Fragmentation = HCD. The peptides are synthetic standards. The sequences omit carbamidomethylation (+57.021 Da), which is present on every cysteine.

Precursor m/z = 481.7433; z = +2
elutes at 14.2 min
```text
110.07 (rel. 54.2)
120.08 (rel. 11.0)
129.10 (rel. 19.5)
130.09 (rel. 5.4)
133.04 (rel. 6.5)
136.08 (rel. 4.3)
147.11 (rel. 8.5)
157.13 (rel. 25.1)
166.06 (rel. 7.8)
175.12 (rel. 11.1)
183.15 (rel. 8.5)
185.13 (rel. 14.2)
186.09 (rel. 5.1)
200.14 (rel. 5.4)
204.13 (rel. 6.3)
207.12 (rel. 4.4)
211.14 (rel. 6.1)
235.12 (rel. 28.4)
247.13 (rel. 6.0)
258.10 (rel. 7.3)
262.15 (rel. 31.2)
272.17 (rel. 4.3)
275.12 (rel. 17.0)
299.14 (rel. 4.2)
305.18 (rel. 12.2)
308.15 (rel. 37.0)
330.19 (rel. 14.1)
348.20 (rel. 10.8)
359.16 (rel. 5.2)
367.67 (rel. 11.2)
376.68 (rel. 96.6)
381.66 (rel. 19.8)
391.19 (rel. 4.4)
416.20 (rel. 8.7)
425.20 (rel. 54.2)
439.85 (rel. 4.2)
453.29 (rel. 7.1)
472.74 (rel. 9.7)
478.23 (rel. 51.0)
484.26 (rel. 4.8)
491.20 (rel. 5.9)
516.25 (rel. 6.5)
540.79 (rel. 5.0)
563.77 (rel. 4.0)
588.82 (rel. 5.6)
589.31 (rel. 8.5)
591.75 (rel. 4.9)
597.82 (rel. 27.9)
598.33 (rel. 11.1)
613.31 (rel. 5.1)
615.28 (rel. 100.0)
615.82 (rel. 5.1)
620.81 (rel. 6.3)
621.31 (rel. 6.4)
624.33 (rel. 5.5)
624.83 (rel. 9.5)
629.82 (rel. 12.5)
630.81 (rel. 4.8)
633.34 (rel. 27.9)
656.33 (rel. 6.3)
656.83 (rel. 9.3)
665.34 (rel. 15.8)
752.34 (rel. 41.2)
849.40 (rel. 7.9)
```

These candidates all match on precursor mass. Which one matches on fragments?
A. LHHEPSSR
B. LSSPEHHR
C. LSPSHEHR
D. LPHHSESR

LPHHSESR, candidate D. b and y ions matched in the spectrum: 4 for A, 3 for B, 3 for C and 12 for D.

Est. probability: 0.99
Peak assignments: 175.12 y1 | 262.15 y2 | 391.19 y3 | 478.23 y4 | 615.28 y5 | 308.15 y5++ | 752.34 y6 | 376.68 y6++ | 849.40 y7 | 425.20 y7++ | 211.14 b2 | 348.20 b3 | 299.14 y5-H2O++ | 367.67 y6-H2O++ | 416.20 y7-H2O++ | 330.19 b3-H2O | 183.15 a2 | 472.74 precursor-H2O++ | 207.12 internal PH-CO | 235.12 internal PH | 247.13 internal HH-CO | 275.12 internal HH | 491.20 internal HHSE | 110.07 immonium H